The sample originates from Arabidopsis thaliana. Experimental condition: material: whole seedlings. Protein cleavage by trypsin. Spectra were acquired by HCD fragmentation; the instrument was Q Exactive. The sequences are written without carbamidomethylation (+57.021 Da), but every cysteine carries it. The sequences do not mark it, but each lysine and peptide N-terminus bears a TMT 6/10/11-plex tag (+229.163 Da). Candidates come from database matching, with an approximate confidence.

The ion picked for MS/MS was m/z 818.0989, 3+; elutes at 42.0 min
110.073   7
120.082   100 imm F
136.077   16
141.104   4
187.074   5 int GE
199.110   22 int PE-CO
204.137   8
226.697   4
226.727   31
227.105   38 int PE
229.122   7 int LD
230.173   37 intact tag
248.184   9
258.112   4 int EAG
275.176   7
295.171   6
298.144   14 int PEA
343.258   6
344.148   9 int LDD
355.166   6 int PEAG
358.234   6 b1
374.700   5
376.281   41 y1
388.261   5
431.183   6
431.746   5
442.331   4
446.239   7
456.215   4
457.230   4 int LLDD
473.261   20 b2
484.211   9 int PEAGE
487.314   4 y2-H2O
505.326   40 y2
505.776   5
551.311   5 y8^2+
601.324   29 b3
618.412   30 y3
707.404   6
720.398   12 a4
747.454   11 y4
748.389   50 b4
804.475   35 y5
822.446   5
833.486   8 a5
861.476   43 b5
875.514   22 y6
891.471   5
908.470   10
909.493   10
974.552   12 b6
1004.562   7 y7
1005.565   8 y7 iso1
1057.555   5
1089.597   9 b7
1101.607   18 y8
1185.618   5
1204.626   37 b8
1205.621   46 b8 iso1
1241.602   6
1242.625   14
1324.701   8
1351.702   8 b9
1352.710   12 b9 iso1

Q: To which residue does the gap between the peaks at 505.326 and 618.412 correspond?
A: Taking the difference yields 113.086, in agreement with leucine or isoleucine (L/I), residue mass 113.084.

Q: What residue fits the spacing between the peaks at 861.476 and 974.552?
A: The gap comes to 113.076. The residue that fits is leucine or isoleucine (L/I), residue mass 113.084.

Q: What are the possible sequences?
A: QDQFLLDDFPEAGEIEK
ID confidence: 0.99

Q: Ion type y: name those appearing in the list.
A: y1, y2, y3, y4, y5, y6, y7 and y8.

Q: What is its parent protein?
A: UDP-glycosyltransferase 92A1 (UGT92A1, Q9LXV0), residues 177 to 193 (not unique: other genes encoding it, 1).

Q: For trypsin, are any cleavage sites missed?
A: No, none.